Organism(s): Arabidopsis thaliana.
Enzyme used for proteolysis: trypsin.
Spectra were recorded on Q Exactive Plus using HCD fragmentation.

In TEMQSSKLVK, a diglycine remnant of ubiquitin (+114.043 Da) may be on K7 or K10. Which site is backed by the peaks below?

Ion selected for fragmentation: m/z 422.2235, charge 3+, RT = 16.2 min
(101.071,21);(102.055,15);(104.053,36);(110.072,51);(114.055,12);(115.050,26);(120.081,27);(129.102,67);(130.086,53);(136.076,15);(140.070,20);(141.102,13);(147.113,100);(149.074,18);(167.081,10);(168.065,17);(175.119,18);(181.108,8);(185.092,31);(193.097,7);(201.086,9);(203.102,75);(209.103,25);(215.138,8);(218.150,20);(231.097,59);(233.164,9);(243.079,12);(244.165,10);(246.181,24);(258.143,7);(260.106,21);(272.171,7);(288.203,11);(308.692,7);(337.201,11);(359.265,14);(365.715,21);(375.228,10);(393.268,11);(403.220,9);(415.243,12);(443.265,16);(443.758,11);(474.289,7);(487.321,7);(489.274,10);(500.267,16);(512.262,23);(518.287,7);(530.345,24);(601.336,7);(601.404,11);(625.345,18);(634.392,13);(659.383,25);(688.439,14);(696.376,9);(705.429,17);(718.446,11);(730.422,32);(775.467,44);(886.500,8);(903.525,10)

The location is K7: TEMQSSK(gg)LVK. The observation of y1 at 147.113, y2 at 246.181 and y3 at 359.265 is consistent with K7 and inconsistent with K10.

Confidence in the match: confident, 99%
Explained peaks:
147.113 y1
246.181 y2
359.265 y3
601.404 y4
688.439 y5
775.467 y6
903.525 y7
231.097 b2
129.102 y1-H2O
130.086 y1-NH3
886.500 y7-NH3
443.265 y7-H2O²⁺
203.102 a2
101.071 Imm-Q
102.055 Imm-E
104.053 Imm-M